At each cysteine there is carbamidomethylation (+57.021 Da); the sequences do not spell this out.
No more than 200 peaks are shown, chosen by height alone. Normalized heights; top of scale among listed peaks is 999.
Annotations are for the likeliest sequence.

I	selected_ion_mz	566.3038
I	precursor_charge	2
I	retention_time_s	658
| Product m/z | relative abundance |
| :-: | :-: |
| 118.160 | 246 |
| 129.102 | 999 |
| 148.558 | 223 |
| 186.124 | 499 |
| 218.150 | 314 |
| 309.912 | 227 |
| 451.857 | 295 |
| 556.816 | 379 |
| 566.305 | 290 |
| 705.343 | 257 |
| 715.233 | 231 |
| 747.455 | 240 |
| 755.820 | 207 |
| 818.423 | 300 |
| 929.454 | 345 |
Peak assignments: y2 +AK = 218.150, y6 = 705.343, y7 +I = 818.423, b2 +GK = 186.124, y1-H2O = 129.102, y8-NH3 = 929.454, precursor^2 = 566.305
Potential peptides:
#1 GKQITEQEAK [0.90]
Modifications: none | Calculated monoisotopic mass: 1130.5932 Da | Intensity explained: 59% | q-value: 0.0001 | Measured neutral mass: 1130.593 Da | Residues whose order the peaks leave open: G1-K2, T5-E8, A9-K10

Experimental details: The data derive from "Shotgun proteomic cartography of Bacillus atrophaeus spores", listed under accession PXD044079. The analysed material came from Bacillus atrophaeus ATCC 9372. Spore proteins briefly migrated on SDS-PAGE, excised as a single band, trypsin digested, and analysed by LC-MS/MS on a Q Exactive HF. The sample: strain: ATCC 9372; material: spores; extract: SDS-PAGE single band, trypsin digest. Enzyme: trypsin. Data acquired on Q Exactive HF.